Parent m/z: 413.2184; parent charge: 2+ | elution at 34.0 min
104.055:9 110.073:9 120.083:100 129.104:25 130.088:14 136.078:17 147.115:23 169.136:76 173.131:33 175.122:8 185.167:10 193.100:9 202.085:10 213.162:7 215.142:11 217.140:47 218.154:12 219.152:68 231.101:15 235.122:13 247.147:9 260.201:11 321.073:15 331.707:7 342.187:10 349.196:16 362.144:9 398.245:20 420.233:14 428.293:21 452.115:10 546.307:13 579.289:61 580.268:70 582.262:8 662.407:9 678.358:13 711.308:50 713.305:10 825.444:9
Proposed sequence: FVTEMAK
Probability correct: 0.95
Runners-up: none in contention
Chemical formula: C37H60N8O11S | Calculated mass: 824.4102 Da | Share of listed intensity explained: 40% | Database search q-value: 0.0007 | Neutral mass: 824.422 Da
Matched peaks: y_1 = 147.115; y_2 = 218.154; y_3 = 349.196; y_5 = 579.289; y_6 = 678.358; b_2 = 247.147; y_1-H2O = 129.104; y_1-NH3 = 130.088; a_2 = 219.152; internal-TEM = 362.144; M immonium = 104.055; F immonium = 120.083

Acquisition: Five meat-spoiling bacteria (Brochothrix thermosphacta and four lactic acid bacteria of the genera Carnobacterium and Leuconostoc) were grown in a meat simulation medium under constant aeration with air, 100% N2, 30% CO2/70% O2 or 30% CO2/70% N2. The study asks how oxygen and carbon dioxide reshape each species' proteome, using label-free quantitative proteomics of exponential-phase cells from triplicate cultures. Sample details: material: bacterial cells; medium: meat simulation medium; time: exponential growth phase. Proteins were subjected to digestion with trypsin. Setup: Q Exactive HF-X, HCD.